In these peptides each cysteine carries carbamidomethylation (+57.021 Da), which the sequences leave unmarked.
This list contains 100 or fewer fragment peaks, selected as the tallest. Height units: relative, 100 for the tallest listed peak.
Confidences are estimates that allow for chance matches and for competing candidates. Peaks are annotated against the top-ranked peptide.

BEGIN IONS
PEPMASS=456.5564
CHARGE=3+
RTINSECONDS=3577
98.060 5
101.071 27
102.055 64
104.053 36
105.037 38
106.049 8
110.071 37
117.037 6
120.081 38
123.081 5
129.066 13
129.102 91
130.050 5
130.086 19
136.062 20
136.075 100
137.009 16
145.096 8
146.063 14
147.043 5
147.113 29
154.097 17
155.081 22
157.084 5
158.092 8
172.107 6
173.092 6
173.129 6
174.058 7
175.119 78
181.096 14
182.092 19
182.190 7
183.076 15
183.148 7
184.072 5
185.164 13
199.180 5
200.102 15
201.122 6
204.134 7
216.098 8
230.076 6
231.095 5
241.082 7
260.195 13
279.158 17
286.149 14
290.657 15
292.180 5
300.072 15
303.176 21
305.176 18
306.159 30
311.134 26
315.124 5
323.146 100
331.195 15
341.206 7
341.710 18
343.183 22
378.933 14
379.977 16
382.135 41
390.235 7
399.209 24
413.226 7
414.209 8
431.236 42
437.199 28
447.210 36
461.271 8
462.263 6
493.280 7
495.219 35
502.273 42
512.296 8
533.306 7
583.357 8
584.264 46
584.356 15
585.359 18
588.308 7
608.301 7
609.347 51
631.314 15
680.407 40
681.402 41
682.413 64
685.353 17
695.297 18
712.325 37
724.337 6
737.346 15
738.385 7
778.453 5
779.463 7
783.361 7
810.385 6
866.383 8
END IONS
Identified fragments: y1 +R (175.119) | y2 +Q (303.176) | y3 +Q (431.236) | y4 +A (502.273) | y5 +E (631.314) | b3 +DEH (382.135) | b4 +L (495.219) | b5 +L (608.301) | b6 +E (737.346) | b7 +E (866.383) | y1-NH3 (158.092) | y2-NH3 (286.149) | y3-H2O (413.226) | y3-NH3 (414.209) | Q immonium (101.071) | E immonium (102.055) | H immonium (110.071)
First choice: DEHLLEEAQQR - 99%
Elemental formula: C56H90N18O22; Calculated monoisotopic mass: 1366.6477 Da; Mass error: -0.2 ppm; Cleavages seen: 8 of 10; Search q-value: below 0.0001; From protein: Shroom family member 2 (SHROOM2, F7HNU4); Protein positions: 1343-1353; Organism: Macaca mulatta; Order not fixed by the main ion series: D1-H3

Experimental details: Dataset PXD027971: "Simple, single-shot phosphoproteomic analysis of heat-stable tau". Species listed for the study: Macaca mulatta and Rattus norvegicus. Recorded for this sample: material: dorsolateral prefrontal cortex; time: 7 years of age; age group: young; extract: heat-stable fraction, total lysate (unenriched). Proteins were subjected to digestion with trypsin. Run on Q Exactive.